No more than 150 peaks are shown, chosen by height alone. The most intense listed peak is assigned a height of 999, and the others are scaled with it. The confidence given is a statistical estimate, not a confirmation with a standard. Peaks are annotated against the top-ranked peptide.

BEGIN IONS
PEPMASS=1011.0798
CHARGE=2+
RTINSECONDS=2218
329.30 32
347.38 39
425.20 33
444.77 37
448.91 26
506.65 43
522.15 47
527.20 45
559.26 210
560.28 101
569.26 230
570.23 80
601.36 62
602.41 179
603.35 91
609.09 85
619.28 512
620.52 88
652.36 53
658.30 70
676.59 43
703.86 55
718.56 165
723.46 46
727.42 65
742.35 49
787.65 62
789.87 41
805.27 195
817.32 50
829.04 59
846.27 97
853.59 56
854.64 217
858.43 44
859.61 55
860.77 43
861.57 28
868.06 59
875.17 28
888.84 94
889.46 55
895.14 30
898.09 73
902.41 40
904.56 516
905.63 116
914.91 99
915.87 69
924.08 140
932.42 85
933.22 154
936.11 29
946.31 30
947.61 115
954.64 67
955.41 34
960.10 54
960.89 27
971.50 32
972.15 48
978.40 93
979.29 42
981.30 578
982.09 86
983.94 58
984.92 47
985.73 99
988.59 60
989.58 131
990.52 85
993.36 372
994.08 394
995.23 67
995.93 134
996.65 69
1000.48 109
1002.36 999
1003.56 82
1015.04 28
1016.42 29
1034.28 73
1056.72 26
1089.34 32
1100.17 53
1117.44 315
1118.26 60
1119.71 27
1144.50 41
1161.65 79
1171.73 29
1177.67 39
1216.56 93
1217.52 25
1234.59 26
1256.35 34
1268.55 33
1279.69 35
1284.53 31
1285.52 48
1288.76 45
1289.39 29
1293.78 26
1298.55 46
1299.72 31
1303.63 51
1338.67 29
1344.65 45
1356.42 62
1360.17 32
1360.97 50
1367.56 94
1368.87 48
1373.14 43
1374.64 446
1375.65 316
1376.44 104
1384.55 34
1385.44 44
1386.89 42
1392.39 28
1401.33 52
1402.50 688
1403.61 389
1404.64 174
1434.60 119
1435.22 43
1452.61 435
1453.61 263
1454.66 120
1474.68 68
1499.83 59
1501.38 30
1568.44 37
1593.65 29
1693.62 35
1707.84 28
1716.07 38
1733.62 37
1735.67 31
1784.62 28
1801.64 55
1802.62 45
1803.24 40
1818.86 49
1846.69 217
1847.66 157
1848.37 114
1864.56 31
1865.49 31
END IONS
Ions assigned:
- 425.20: y3
- 522.15: y4
- 619.28: y5
- 805.27: y7
- 904.56: y8
- 1298.55: y11
- 1452.61: y13
- 1707.84: y15
- 854.64: y15^2+
- 569.26: b5
- 1117.44: b10
- 559.26: b10^2+
- 1216.56: b11
- 1303.63: b12
- 1402.50: b13
- 1499.83: b14
- 1846.69: b17
- 924.08: b17^2+
- 1016.42: y9-NH3
- 1144.50: y10-NH3
- 1434.60: y13-H2O
- 888.84: y16-H2O^2+
- 971.50: b9-NH3
- 1285.52: b12-H2O
- 1384.55: b13-H2O
- 1002.36: parent-H2O^2+
- 570.23: b5 isotope
- 905.63: y8 isotope
- 1118.26: b10 isotope
- 1217.52: b11 isotope
- 1299.72: y11 isotope
- 1403.61: b13 isotope
- 1453.61: y13 isotope
- 1847.66: b17 isotope
Interpretation: LLSVRPGHQEVSVPPHLR
Assignment confidence: 0.99
Chemical formula: C90H149N29O24; Calculated monoisotopic mass: 2020.1330 Da; Intensity explained: 43%; Bonds covered: 10 of 17; Source protein: Ankyrin repeat domain-containing protein 55 (ANKRD55, Q3KP44); Protein's organism: Homo sapiens; Order not fixed by the main ion series: L1-S3, V4-R5, P6-G7, H8-E10, H16-L17

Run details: organism=Homo sapiens. Conditions of this sample: strain: HEK293; material: cells; genotype: overexpression of FLAG-ANKRD55 isoform 001; extract: total protein extract, FLAG immunoprecipitate; method: nanoLC-MS/MS, LTQ Orbitrap XL, DDA CID. The proteins were cleaved with trypsin. Fragmentation technique: CID. Fragment m/z values are accurate only to about 0.5.